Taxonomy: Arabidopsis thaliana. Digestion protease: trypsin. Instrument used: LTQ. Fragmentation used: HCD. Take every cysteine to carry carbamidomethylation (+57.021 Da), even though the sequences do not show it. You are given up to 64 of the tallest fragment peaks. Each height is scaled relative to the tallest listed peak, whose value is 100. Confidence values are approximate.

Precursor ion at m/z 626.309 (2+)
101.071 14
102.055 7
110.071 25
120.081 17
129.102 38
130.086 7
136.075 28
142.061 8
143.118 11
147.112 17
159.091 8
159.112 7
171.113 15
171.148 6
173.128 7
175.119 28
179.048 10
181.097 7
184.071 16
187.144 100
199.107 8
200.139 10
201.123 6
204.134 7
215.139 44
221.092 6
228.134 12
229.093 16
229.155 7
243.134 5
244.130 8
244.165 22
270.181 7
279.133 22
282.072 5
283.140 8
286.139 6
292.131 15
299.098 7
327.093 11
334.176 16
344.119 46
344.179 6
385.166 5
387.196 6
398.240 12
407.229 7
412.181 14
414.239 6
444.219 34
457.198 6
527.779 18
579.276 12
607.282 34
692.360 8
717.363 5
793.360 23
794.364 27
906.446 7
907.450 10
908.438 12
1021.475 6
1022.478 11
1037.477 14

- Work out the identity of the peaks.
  {"102.055": "E immonium", "136.075": "Y immonium", "187.144": "a(2)", "215.139": "b(2)", "279.133": "y(2)", "286.139": "internal LGD", "344.179": "b(3)", "407.229": "y(3)", "579.276": "y(5)", "692.360": "y(6)", "908.438": "y(8)", "1037.477": "y(9)"}

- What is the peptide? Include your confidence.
  TLESELGDKPY
ID confidence: firm

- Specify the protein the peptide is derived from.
  Glutathione S-transferase U19 (GSTU19, Q9ZRW8), residues 134 to 144; number of other genes with the same peptide: 1.

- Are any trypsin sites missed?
  No, none.

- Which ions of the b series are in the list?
  b2 and b3.

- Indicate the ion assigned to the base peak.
  That peak, m/z 187.144, is a(2): the first 2 residues (TL), charge 1+, minus CO.